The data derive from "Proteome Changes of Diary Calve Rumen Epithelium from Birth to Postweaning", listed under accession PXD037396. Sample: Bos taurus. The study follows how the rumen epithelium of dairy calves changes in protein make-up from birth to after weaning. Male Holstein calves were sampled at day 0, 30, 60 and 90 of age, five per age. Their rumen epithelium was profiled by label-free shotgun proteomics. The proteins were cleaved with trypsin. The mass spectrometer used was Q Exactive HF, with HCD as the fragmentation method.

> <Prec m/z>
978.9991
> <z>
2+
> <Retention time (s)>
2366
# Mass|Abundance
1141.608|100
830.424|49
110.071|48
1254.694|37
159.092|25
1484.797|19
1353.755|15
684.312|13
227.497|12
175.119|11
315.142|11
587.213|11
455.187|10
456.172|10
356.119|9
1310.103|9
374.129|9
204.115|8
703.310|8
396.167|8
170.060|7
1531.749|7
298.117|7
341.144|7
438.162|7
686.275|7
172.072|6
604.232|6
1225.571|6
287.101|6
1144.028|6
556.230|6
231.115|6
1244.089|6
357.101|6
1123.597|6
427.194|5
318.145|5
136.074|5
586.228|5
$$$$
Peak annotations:
mz,ion
830.424,y7
1141.608,y10 +PTI
1254.694,y11 +L
1353.755,y12 +V
1484.797,y13 +M
172.072,b2 +NG
287.101,b3 +D
374.129,b4 +S
604.232,b6 +VM
703.310,b7 +V
1123.597,y10-H2O
356.119,b4-H2O
357.101,b4-NH3
455.187,b5-H2O
456.172,b5-NH3
586.228,b6-H2O
587.213,b6-NH3
686.275,b7-NH3
231.115,int. VM
318.145,int. SVM
Proposed peptide: NGDSVMVLPTIPEEEAKK (confidence 90%)
Elemental formula: C84H141N21O30S | Calculated monoisotopic mass: 1955.9874 Da | Protein match: Peroxiredoxin-6 (PRDX6, O77834) | Precursor neutral mass: 1955.984 Da | Order taken from the database: N1-G2, P9-I11, P12-K18